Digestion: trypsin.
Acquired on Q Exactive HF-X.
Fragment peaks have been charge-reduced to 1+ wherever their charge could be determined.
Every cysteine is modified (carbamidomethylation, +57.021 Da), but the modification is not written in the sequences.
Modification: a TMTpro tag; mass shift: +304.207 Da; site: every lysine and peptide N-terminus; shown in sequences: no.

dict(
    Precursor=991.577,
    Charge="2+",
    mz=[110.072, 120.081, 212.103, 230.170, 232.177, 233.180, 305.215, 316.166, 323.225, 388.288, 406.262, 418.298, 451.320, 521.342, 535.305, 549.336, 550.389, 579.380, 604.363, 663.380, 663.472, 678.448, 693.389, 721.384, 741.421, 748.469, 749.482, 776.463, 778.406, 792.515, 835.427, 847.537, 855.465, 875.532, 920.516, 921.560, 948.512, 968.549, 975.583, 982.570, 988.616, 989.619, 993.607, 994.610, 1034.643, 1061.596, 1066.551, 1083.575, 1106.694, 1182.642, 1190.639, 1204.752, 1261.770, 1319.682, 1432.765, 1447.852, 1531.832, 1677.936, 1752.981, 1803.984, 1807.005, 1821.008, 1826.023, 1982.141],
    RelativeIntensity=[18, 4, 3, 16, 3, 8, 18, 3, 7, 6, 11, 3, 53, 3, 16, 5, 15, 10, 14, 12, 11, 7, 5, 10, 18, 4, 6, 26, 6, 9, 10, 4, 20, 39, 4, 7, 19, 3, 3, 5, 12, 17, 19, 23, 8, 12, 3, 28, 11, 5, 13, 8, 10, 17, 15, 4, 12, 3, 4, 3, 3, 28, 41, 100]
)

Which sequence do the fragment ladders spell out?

At charge 2+, a precursor m/z of 991.577 gives a neutral mass of 1981.139 Da.

The y ladder begins at 19.018 (water plus a proton) and is read from the C-terminus:
y1 451.320: +432.302 = K(+304.21)
y2 550.389: +99.069 = V
y3 663.472: +113.083 = L/I
y4 792.515: +129.043 = E
y5 921.560: +129.045 = E
y6 1034.643: +113.083 = L/I
y8 1204.752: +170.109 = a gap, perhaps A + V, or G + L/I
y9 1261.770: +57.018 = G
y10 1447.852: +186.082 = W
From the final y ion to the full peptide (MH+): 534.29 = a gap, perhaps E + T, after taking off the terminal +304.21

Beginning at a proton (1.007), read the b ions from the N-terminus:
b1 406.262: +405.255 = T with the terminal +304.21
b2 535.305: +129.043 = E
b3 721.384: +186.079 = W
b4 778.406: +57.022 = G
b5 835.427: +57.021 = G
b6 948.512: +113.085 = L/I
b7 1061.596: +113.084 = L/I
b8 1190.639: +129.043 = E
b9 1319.682: +129.043 = E
b10 1432.765: +113.083 = L/I
b11 1531.832: +99.067 = V
(MH+ - H2O) less the final b ion: 432.30 = K(+304.21)

The matched peptide reads TEWGGLLEELVK and has a calculated mass of 1981.138 Da. The steps do not tell L from I, so the letters chosen there are not shown by the ladders.

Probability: 99%
Peaks accounted for:
p	1982.141
y1	451.320
b6	948.512
whole tag	305.215
b9	1319.682
b2	535.305
y2	550.389
b10	1432.765
b8	1190.639
b7	1061.596
b11	1531.832
b1	406.262
y3	663.472
b3	721.384
b5	835.427
y9	1261.770
y4	792.515
y6	1034.643
y8	1204.752
y5	921.560
b4	778.406
p-H2O++	982.570
a3	693.389
a6	920.516
y10	1447.852